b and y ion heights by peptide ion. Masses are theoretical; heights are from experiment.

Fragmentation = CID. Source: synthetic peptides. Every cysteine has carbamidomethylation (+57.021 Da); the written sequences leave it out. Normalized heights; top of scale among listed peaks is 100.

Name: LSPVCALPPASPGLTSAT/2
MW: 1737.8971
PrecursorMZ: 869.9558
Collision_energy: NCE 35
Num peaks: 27
278.135 1 y3
298.176 1 b3
379.182 1 y4
397.245 1 b4
492.266 1 y5
549.288 1 y6
557.275 1 b5
628.312 4 b6
646.341 8 y7
733.373 12 y8
741.396 81 b7
804.410 1 y9
838.449 4 b8
901.463 3 y10
935.502 1 b9
998.515 100 y11
1006.539 13 b10
1093.571 8 b11
1111.599 2 y12
1182.636 1 y13
1190.624 1 b12
1247.645 1 b13
1342.667 3 y14
1360.729 1 b14
1441.736 1 y15
1461.777 1 b15
1548.809 1 b16

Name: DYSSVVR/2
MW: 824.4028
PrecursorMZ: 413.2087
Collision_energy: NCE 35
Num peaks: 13
175.119 3 y1
274.164 7 y5(2+)
274.187 7 y2
279.098 43 b2
355.695 1 y6(2+)
366.130 8 b3
373.256 5 y3
453.162 1 b4
460.288 16 y4
547.320 100 y5
552.230 3 b5
651.298 2 b6
710.383 1 y6

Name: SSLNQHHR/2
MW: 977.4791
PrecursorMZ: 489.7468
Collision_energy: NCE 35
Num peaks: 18
175.071 52 b2
175.119 52 y1
288.155 8 b3
289.151 4 y4(2+)
312.178 100 y2
334.162 3 b6(2+)
346.173 41 y5(2+)
402.691 87 b7(2+)
402.715 87 y6(2+)
446.231 51 y7(2+)
449.237 67 y3
530.257 15 b5
577.295 37 y4
667.316 59 b6
691.338 55 y5
804.375 69 b7
804.422 69 y6
891.454 8 y7

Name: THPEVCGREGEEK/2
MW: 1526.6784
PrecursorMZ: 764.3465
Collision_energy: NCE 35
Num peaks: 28
239.114 11 b2
276.155 2 y2
336.167 1 b3
405.198 1 y3
462.219 1 y4
465.209 2 b4
469.219 1 b8(2+)
532.245 3 y9(2+)
564.278 3 b5
591.262 2 y5
596.767 1 y10(2+)
626.772 3 b11(2+)
645.293 100 y11(2+)
691.294 8 b12(2+)
713.823 3 y12(2+)
724.308 3 b6
747.363 3 y6
781.330 1 b7
804.385 2 y7
937.431 1 b8
964.415 4 y8
1063.484 4 y9
1066.474 2 b9
1123.495 1 b10
1192.526 1 y10
1252.537 5 b11
1289.579 59 y11
1381.580 1 b12

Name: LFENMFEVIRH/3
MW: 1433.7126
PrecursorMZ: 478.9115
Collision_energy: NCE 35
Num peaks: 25
156.077 2 y1
213.135 1 y3(2+)
261.160 16 b2
262.669 4 y4(2+)
312.178 3 y2
327.190 1 y5(2+)
390.202 2 b3
400.724 3 y6(2+)
425.262 6 y3
466.245 2 y7(2+)
504.245 1 b4
523.266 14 y8(2+)
524.330 6 y4
587.787 100 y9(2+)
635.286 4 b5
640.329 4 b10(2+)
653.373 6 y5
661.322 79 y10(2+)
782.354 1 b6
800.441 1 y6
911.397 1 b7
931.482 1 y7
1010.465 1 b8
1045.525 1 y8
1123.549 1 b9